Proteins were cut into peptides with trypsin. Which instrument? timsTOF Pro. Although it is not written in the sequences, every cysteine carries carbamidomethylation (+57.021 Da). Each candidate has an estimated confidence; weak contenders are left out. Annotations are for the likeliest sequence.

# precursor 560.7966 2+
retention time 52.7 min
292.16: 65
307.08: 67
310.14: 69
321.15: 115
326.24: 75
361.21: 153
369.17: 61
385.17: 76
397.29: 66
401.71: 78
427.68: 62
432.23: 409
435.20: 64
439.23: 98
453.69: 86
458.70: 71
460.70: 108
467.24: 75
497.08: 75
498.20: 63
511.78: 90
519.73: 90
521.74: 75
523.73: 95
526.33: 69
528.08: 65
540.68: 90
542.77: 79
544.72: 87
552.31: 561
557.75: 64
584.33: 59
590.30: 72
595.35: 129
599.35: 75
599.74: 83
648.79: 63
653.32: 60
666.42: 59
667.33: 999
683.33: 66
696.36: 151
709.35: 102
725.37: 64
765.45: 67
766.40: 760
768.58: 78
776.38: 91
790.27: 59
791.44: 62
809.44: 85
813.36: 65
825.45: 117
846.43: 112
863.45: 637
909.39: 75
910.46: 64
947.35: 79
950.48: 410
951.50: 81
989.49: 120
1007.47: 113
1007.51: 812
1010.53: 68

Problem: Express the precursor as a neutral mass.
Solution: Evaluating 2 × (m/z − 1.00728) gives 1119.579 Da.

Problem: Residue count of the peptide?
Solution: It has 10 residues.

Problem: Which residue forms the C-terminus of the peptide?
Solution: R = arginine.

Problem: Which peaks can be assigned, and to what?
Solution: 439.23: y3, 552.31: y4, 667.33: y5, 766.40: y6, 863.45: y7, 432.23: y7²⁺, 950.48: y8, 1007.51: y9, 321.15: y2-NH3, 846.43: y7-NH3, 989.49: y9-H2O

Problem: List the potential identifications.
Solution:
* IGSPVDLTYR | 0.99

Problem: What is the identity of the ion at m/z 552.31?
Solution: Assignment for m/z 552.31: y4, i.e. the last 4 residues (LTYR), charge 1+.

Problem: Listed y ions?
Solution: y3, y4, y5, y6, y7, y8 and y9.

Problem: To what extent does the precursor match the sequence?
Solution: We calculate m/z 560.8035, so the error is -12.3 ppm.

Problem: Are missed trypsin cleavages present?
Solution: No.